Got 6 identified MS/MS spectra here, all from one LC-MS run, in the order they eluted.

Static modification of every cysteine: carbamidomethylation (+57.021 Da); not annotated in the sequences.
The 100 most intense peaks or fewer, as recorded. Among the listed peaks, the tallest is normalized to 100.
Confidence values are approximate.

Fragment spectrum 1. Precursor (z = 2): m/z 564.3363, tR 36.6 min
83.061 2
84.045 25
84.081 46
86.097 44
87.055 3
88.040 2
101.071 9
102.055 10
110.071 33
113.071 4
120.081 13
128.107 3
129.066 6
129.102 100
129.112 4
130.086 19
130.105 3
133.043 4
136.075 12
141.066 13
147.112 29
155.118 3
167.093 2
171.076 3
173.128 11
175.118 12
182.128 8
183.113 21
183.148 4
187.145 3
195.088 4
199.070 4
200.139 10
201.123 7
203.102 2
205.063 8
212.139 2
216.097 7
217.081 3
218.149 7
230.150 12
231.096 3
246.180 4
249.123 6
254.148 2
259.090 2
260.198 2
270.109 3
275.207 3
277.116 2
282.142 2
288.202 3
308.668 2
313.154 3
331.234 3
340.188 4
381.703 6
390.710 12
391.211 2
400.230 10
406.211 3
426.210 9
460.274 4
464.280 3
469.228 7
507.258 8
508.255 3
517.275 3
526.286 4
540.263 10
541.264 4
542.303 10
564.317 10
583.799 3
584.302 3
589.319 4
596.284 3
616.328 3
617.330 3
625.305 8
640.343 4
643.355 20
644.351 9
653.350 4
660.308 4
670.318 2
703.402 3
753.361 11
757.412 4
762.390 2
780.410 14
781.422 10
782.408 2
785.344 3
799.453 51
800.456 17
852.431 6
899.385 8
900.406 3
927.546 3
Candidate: VTKPIEEALK
Confidence in the match: 0.99
Elemental formula: C51H90N12O16
Monoisotopic mass: 1126.6598 Da
Error: -1.5 ppm
Share of listed intensity explained: 53%
Bonds covered: 7 of 9
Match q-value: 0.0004
Organism: Mytilus edulis
Residues whose order the peaks leave open: V1-T2, P4-I5
Fragment annotation:
mz,ion
147.112,y1 +K
260.198,y2 +L
331.234,y3 +A
460.274,y4 +E
589.319,y5 +E
799.453,y7 +PI
400.230,y7²⁺
927.546,y8 +K
464.280,y8²⁺
201.123,b2 +VT
129.102,y1-H2O
130.086,y1-NH3
183.113,b2-H2O
780.410,b7-NH3
390.710,b7-NH3²⁺
173.128,a2
340.188,internal-PIE
469.228,internal-PIEE
540.263,internal-PIEEA
653.350,internal-PIEEAL
84.045,E-H2O immonium
84.081,K-NH3 immonium
86.097,L/I immonium
102.055,E immonium
130.105,y1-H2O 13C
391.211,b7-NH3²⁺ 13C
541.264,internal-PIEEA 13C
800.456,y7 13C

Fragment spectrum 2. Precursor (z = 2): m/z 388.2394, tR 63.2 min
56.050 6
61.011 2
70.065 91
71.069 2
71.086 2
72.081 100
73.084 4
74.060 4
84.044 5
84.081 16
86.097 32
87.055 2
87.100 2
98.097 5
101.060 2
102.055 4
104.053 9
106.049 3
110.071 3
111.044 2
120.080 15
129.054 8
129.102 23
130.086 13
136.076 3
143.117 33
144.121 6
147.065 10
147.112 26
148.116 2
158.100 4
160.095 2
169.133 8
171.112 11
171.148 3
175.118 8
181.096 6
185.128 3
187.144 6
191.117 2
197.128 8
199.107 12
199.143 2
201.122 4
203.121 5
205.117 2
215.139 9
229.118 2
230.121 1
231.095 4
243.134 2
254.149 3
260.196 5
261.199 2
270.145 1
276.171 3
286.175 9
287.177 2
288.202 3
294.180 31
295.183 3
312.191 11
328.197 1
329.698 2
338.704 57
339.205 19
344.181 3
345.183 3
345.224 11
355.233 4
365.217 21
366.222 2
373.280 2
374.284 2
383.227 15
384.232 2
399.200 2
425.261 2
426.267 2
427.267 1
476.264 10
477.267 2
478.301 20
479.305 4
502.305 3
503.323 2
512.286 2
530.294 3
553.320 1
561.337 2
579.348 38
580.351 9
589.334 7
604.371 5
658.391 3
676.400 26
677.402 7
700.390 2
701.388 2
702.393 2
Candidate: VPTLAFK
Confidence in the match: 0.99
Elemental formula: C38H62N8O9
Monoisotopic mass: 774.4640 Da
Error: +0.3 ppm
Share of listed intensity explained: 75%
Bonds covered: 6 of 6
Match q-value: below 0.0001
Organism: Mytilus edulis
Residues whose order the peaks leave open: none
Fragment annotation:
mz,ion
147.112,y1 +K
294.180,y2 +F
365.217,y3 +A
478.301,y4 +L
579.348,y5 +T
676.400,y6 +P
338.704,y6²⁺
197.128,b2 +VP
129.102,y1-H2O
130.086,y1-NH3
276.171,y2-H2O
561.337,y5-H2O
658.391,y6-H2O
329.698,y6-H2O²⁺
169.133,a2
171.112,internal-PT-CO
181.096,internal-PT-H2O
185.128,internal-LA
187.144,internal-TL-CO
199.107,internal-PT
215.139,internal-TL
286.175,internal-TLA
312.191,internal-PTL
383.227,internal-PTLA
530.294,internal-PTLAF
70.065,P immonium
72.081,V immonium
74.060,T immonium
84.081,K-NH3 immonium
86.097,L/I immonium
120.080,F immonium
71.069,P immonium 13C
73.084,V immonium 13C
87.100,L/I immonium 13C
148.116,y1 13C
287.177,internal-TLA 13C
295.183,y2 13C
339.205,y6²⁺ 13C
366.222,y3 13C
384.232,internal-PTLA 13C
479.305,y4 13C
580.351,y5 13C
677.402,y6 13C

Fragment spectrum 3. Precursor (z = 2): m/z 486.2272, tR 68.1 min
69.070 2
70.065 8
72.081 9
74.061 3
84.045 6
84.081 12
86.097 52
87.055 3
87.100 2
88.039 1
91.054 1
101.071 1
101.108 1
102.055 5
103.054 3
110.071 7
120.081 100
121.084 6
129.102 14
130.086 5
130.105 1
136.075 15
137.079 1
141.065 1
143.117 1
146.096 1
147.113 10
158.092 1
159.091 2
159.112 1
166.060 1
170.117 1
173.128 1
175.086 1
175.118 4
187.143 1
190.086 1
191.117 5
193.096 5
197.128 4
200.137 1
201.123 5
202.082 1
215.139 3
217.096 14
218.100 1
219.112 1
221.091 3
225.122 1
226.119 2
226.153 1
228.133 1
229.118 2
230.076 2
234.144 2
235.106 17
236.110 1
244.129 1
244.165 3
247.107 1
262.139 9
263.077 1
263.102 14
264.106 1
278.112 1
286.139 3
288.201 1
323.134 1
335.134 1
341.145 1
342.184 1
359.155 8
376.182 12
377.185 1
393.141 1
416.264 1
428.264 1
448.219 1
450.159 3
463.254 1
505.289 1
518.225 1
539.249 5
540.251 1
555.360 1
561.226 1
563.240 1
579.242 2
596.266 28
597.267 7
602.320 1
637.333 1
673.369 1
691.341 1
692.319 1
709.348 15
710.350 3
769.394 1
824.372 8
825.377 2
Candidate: FDIGYNDK
Confidence in the match: 0.99
Elemental formula: C44H62N10O15
Monoisotopic mass: 970.4396 Da
Error: +0.2 ppm
Share of listed intensity explained: 78%
Bonds covered: 7 of 7
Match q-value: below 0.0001
Organism: Mytilus edulis
Residues whose order the peaks leave open: none
Fragment annotation:
mz,ion
147.113,y1 +K
262.139,y2 +D
539.249,y4 +YN
709.348,y6 +IG
824.372,y7 +D
263.102,b2 +FD
376.182,b3 +I
596.266,b5 +GY
129.102,y1-H2O
130.086,y1-NH3
244.129,y2-H2O
359.155,y3-NH3
579.242,y5-NH3
691.341,y6-H2O
692.319,y6-NH3
235.106,a2
193.096,internal-GY-CO
201.123,internal-DI-CO
202.082,internal-ND-CO
221.091,internal-GY
229.118,internal-DI
230.076,internal-ND
278.112,internal-YN
286.139,internal-DIG
335.134,internal-GYN
393.141,internal-YND
448.219,internal-IGYN
450.159,internal-GYND
84.081,K-NH3 immonium
86.097,L/I immonium
87.055,N immonium
88.039,D immonium
101.108,K immonium
120.081,F immonium
136.075,Y immonium
87.100,L/I immonium 13C
121.084,F immonium 13C
130.105,y1-H2O 13C
137.079,Y immonium 13C
236.110,a2 13C
264.106,b2 13C
377.185,b3 13C
540.251,y4 13C
597.267,b5 13C
710.350,y6 13C
825.377,y7 13C

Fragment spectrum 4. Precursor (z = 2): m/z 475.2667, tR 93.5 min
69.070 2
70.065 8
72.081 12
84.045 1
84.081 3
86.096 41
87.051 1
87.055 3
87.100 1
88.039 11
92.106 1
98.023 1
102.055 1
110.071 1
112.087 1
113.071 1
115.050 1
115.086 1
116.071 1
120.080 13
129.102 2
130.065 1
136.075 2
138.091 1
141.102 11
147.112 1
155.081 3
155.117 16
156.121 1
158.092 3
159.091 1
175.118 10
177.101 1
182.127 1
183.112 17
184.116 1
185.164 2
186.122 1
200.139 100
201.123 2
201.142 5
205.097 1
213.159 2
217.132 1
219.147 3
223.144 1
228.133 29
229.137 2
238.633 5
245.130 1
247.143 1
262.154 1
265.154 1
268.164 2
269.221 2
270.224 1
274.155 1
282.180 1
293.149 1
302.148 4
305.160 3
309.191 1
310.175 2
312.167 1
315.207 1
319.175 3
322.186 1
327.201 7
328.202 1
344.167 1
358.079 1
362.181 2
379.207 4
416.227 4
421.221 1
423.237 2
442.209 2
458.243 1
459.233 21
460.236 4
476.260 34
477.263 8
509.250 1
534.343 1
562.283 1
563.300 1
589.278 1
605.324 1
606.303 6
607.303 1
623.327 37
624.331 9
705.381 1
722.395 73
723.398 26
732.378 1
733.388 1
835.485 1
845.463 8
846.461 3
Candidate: NIVFPGFR
Confidence in the match: 0.99
Elemental formula: C46H68N12O10
Monoisotopic mass: 948.5181 Da
Error: +0.7 ppm
Share of listed intensity explained: 74%
Bonds covered: 7 of 7
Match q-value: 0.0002
Residues whose order the peaks leave open: none
Fragment annotation:
mz,ion
175.118,y1 +R
322.186,y2 +F
379.207,y3 +G
238.633,y4²⁺ +P
623.327,y5 +F
312.167,y5²⁺
722.395,y6 +V
835.485,y7 +I
228.133,b2 +NI
327.201,b3 +V
158.092,y1-NH3
305.160,y2-NH3
362.181,y3-NH3
459.233,y4-NH3
606.303,y5-NH3
309.191,b3-H2O
310.175,b3-NH3
87.055,a1
200.139,a2
155.081,internal-PG
177.101,internal-GF-CO
185.164,internal-IV-CO
205.097,internal-GF
213.159,internal-IV
217.132,internal-FP-CO
219.147,internal-VF-CO
245.130,internal-FP
247.143,internal-VF
302.148,internal-FPG
70.065,P immonium
72.081,V immonium
86.096,L/I immonium
112.087,R-NH3 immonium
120.080,F immonium
87.100,L/I immonium 13C
201.142,a2 13C
229.137,b2 13C
328.202,b3 13C
460.236,y4-NH3 13C
607.303,y5-NH3 13C
624.331,y5 13C
723.398,y6 13C

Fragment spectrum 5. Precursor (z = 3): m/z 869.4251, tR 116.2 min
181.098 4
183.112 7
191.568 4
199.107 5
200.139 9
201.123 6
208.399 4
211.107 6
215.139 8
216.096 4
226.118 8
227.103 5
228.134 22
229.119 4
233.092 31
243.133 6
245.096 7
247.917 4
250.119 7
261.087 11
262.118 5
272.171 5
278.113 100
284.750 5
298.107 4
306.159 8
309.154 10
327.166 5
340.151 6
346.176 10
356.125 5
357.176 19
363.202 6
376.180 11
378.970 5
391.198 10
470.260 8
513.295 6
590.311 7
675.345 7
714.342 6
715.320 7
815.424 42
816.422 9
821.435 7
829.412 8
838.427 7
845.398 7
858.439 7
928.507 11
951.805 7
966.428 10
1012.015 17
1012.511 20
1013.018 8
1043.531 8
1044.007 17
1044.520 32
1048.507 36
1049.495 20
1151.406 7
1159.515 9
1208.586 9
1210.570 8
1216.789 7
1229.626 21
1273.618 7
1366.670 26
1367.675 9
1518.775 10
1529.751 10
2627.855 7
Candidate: YNIEPM(ox)VTLYHWDLPQTINDK
Confidence in the match: 0.99
Elemental formula: C119H176N28O36S
Monoisotopic mass: 2605.2523 Da
Error: +0.5 ppm
Share of listed intensity explained: 48%
Bonds covered: 11 of 20
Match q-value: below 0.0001
Organism: Mytilus edulis
Residues whose order the peaks leave open: Y1-N2, P5-L9, P15-Q16, T17-I18, N19-K21
Fragment annotation:
mz,ion
376.180,y3 +NDK
590.311,y5 +TI
815.424,y7 +PQ
928.507,y8 +L
1043.531,y9 +D
1229.626,y10 +W
1366.670,y11 +H
1529.751,y12 +Y
1044.007,y17²⁺
278.113,b2 +YN
391.198,b3 +I
1012.015,y17-CH4SO²⁺
261.087,b2-NH3
845.398,b7-H2O
250.119,a2
363.202,a3
309.154,internal-PQT-H2O
327.166,internal-PQT
357.176,internal-NIE
816.422,y7 13C
1012.511,y17-CH4SO²⁺ 13C
1013.018,y17-CH4SO²⁺ 13C2
1367.675,y11 13C

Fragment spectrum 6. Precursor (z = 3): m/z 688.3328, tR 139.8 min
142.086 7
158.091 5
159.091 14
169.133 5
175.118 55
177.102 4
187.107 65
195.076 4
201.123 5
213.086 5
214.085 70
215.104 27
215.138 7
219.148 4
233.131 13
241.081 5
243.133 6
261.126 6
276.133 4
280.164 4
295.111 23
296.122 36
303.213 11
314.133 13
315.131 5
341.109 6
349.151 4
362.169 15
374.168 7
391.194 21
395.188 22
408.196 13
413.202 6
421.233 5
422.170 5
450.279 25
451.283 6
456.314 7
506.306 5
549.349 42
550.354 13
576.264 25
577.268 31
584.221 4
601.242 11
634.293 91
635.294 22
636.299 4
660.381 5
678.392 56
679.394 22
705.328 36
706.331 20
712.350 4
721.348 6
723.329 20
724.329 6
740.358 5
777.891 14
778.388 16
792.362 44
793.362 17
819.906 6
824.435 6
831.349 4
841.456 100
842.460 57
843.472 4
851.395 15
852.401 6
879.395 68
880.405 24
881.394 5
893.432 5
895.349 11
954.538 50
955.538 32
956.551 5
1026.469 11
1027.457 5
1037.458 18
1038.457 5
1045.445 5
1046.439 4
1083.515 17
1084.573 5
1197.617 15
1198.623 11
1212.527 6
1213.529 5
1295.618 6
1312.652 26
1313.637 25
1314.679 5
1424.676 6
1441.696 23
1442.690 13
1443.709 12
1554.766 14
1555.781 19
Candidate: DVFM(ox)LEDNELYEVFKR
Confidence in the match: 0.99
Elemental formula: C93H139N21O30S
Monoisotopic mass: 2061.9717 Da
Error: +2.3 ppm
Share of listed intensity explained: 47%
Bonds covered: 13 of 15
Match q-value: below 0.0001
Residues whose order the peaks leave open: D1-V2, N8-E9
Fragment annotation:
mz,ion
175.118,y1 +R
303.213,y2 +K
450.279,y3 +F
549.349,y4 +V
678.392,y5 +E
841.456,y6 +Y
421.233,y6²⁺
954.538,y7 +L
1197.617,y9 +NE
1312.652,y10 +D
1441.696,y11 +E
721.348,y11²⁺
1554.766,y12 +L
777.891,y12²⁺
851.395,y13²⁺ +M(ox)
215.104,b2 +DV
362.169,b3 +F
158.091,y1-NH3
660.381,y5-H2O
824.435,y6-NH3
1295.618,y10-NH3
1424.676,y11-NH3
712.350,y11-H2O²⁺
1045.445,b9-CH4SO
187.107,a2
408.196,internal-FM(ox)L
451.283,y3 13C
550.354,y4 13C
679.394,y5 13C
778.388,y12²⁺ 13C
842.460,y6 13C
955.538,y7 13C
1046.439,b9-CH4SO 13C
1198.623,y9 13C
1442.690,y11 13C
1555.781,y12 13C

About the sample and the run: The sample originates from Mytilus edulis. The sample: material: digestive gland mitochondria; extract: phosphoprotein enrichment; treatment: normoxic control. The proteins underwent trypsin digestion. For these measurements the instrument was Q Exactive.